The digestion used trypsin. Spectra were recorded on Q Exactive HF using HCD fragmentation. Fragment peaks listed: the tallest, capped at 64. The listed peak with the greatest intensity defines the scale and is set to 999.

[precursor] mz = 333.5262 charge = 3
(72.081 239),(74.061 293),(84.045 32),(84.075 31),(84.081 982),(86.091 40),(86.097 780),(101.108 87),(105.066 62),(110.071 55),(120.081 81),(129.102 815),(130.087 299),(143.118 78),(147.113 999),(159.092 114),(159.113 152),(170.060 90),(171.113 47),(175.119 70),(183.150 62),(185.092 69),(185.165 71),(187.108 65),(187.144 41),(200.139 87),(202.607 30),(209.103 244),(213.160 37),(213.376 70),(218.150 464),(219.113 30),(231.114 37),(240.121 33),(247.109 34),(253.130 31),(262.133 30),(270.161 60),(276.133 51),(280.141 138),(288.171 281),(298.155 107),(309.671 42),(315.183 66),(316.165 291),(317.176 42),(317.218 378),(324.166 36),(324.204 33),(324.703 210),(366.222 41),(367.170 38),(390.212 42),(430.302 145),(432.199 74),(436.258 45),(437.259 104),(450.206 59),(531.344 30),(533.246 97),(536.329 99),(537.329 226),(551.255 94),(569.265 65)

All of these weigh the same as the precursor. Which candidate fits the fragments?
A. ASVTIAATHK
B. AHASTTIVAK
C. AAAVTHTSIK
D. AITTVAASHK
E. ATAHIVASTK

B, peptide AHASTTIVAK. Series b and y, matched ions: 2 for A, 11 for B, 2 for C, 2 for D and 2 for E.

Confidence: secure, 99%
Explained peaks: 72.08 -> imm V, 74.06 -> y1++, 84.08 -> imm K-NH3, 86.10 -> imm L/I, 101.11 -> imm K, 110.07 -> imm H, 129.10 -> y1-H2O, 130.09 -> y1-NH3, 143.12 -> internal VA-CO, 147.11 -> y1, 159.11 -> y3++, 171.11 -> internal VA, 185.17 -> internal IV-CO, 200.14 -> y2-H2O, 209.10 -> b2, 213.16 -> internal IV, 218.15 -> y2, 262.13 -> b3-H2O, 276.13 -> b6-H2O++, 280.14 -> b3, 317.22 -> y3, 367.17 -> b4, 430.30 -> y4, 450.21 -> b5-H2O, 531.34 -> y5, 551.26 -> b6-H2O, 569.27 -> b6